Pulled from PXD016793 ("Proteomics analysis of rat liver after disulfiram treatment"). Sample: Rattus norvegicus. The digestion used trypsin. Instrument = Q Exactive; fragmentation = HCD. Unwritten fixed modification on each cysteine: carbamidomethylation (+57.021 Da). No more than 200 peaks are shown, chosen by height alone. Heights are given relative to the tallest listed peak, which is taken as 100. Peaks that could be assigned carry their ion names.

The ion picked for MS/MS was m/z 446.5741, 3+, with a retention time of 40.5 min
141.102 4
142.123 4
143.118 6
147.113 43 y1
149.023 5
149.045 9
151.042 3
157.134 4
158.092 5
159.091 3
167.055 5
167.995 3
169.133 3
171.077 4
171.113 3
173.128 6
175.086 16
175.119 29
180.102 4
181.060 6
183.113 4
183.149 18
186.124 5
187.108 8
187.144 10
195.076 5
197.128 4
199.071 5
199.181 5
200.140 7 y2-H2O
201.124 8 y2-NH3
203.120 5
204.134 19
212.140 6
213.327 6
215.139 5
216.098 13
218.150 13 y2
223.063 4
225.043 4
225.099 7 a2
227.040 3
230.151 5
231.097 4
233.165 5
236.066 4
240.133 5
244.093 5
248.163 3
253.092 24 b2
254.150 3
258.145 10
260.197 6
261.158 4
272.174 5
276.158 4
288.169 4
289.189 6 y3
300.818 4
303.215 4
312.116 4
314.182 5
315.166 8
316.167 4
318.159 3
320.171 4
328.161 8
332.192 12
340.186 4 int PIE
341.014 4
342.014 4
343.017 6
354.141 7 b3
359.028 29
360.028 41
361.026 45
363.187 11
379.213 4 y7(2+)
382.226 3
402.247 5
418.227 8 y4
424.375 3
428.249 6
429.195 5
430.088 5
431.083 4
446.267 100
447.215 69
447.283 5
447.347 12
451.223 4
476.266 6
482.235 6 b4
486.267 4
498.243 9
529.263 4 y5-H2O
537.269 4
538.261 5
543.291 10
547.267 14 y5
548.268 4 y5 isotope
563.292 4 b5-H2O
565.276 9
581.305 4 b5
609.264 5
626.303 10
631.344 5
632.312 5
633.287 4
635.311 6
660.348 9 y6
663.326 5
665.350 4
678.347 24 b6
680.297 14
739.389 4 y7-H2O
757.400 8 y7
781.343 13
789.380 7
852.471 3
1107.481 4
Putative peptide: DHTKVPIEEAAK [99%]
PTMs: none | Elemental formula: C58H96N16O20 | Monoisotopic mass: 1336.6987 Da | Matched intensity: 20% | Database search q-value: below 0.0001